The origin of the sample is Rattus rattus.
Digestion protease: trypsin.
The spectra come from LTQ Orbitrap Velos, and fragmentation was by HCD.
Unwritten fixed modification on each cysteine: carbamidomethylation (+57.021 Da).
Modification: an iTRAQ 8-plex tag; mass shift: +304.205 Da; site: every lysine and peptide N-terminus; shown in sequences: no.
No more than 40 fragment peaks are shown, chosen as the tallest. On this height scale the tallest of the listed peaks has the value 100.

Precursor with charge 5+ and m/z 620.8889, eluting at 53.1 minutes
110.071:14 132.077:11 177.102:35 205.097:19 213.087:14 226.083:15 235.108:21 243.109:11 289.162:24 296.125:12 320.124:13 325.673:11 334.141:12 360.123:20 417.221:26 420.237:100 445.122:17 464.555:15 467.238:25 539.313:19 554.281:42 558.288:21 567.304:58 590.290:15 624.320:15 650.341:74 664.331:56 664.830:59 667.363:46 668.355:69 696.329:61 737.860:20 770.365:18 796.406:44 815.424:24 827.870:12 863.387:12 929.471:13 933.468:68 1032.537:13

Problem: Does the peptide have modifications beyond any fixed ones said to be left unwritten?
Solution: Yes, the peptide carries oxidation on M15.

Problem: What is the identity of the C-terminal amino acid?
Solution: That is arginine (R).

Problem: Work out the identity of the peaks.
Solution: y3 (289.162) | y4 (417.221) | y5 (554.281) | y6 (667.363) | y7 (796.406) | y8 (933.468) | y8^2 (467.238) | y9 (1032.537) | y10^2 (590.290) | y12^2 (696.329) | y12^3 (464.555) | b1 (420.237) | b2 (567.304) | b3 (668.355) | b4 (815.424) | b5 (929.471) | y6-NH3^2 (325.673) | y10-CH4SO^2 (558.288) | y12-CH4SO^2 (664.331) | b3-H2O (650.341) | a2 (539.313) | int. GF-CO (177.102) | int. GF (205.097) | int. PD (213.087) | int. NQ (243.109) | int. DGF (320.124) | int. FAD (334.141) | int. PDM(ox) (360.123) | immonium H (110.071) | y12-CH4SO^2 M+1 (664.830)

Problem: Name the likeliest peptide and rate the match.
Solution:
#1 DFTFNQDGFADFPDM(ox)VHELHQGGR (prob. 99%)

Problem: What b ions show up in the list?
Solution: b1, b2, b3, b4 and b5.

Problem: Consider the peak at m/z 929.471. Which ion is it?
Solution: mz=929.471; ion=b5; description=the first 5 residues (DFTFN), charge 1+

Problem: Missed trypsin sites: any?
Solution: It has none.

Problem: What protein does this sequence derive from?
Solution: Lysosomal alpha-glucosidase (Gaa, Q6P7A9, Rattus norvegicus), residues 413 to 436; it is shared, with other genes numbering 1.